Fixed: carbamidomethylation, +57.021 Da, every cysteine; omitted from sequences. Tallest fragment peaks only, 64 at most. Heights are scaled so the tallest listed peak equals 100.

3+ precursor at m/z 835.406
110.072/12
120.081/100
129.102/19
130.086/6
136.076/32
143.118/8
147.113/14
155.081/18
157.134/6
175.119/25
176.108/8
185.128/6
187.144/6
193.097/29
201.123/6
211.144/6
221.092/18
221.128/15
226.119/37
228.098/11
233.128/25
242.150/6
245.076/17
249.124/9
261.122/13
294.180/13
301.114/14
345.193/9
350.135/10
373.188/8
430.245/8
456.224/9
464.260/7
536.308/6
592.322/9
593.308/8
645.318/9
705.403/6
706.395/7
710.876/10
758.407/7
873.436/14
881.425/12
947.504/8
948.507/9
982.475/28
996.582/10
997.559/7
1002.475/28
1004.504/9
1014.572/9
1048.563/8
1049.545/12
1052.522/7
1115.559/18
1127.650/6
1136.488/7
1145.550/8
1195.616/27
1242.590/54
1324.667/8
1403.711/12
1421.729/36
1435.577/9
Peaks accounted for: 147.113 [y1]; 294.180 [y2]; 536.308 [y4]; 881.425 [y7]; 982.475 [y8]; 1242.590 [y10]; 645.318 [b6]; 758.407 [b7]; 873.436 [b8]; 1002.475 [b9]; 1115.559 [b10]; 129.102 [y1-H2O]; 130.086 [y1-NH3]; 120.081 [imm. F]; 136.076 [imm. Y]
Leading candidate: KSETQAIDELFPYTTDELEFK
Match probability: 99%
PTMs: none | Molecular formula: C113H170N24O40 | Calculated monoisotopic mass: 2503.2006 Da | Order taken from the database: K1-A6, P12-Y13, T15-E17, L18-E19

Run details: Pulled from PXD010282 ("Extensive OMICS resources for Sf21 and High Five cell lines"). The study's record names Spodoptera frugiperda and Trichoplusia ni. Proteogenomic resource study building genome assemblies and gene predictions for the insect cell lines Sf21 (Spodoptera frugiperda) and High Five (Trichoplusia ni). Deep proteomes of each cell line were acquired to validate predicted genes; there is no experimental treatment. Sample details: strain: Sf21; material: cells; extract: tryptic peptides, high pH reversed-phase prefractionated; method: MaxQuant Andromeda peak list, HCD FTMS. Digestion protease: trypsin. Processing: isotope clusters collapsed and converted to charge 1; other peaks left as measured.